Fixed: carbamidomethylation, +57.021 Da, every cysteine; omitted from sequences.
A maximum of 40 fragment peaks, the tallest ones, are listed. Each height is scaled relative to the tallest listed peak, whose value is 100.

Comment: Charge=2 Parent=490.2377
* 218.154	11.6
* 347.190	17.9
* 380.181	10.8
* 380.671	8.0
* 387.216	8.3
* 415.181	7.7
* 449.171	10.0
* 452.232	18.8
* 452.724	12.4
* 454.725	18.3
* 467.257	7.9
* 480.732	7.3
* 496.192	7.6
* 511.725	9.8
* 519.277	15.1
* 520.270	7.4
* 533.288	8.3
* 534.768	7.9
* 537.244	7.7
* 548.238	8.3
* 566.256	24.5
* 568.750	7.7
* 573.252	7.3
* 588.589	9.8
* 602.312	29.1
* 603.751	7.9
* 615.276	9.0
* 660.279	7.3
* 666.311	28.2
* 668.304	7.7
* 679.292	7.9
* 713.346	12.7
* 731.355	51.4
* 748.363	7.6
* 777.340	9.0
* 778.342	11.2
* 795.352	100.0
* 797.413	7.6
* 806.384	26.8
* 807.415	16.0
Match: ALEM[Oxidation]TAEAK (0.90)
Share of listed intensity explained: 52%
Cleavages seen: 6 of 8
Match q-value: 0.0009
Residues whose order the peaks leave open: T5-A6, A8-K9
Fragment assignments:
y(2) 218.154
y(3) 347.190
int. EM[Oxidation]TA 449.171
y(8)^2 454.725
y(5) 519.277
y(6)-CH4SO 602.312
b(6)-H2O 615.276
y(6) 666.311
y(7)-CH4SO 731.355
y(7)-H2O 777.340
y(7)-NH3 778.342
y(7) 795.352

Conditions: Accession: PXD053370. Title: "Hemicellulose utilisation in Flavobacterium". The origin of the sample is Flavobacterium sp. F52. The sample: material: whole cells; medium: minimal A medium with glucose. enzyme=trypsin. Note that the instrument was Orbitrap Fusion.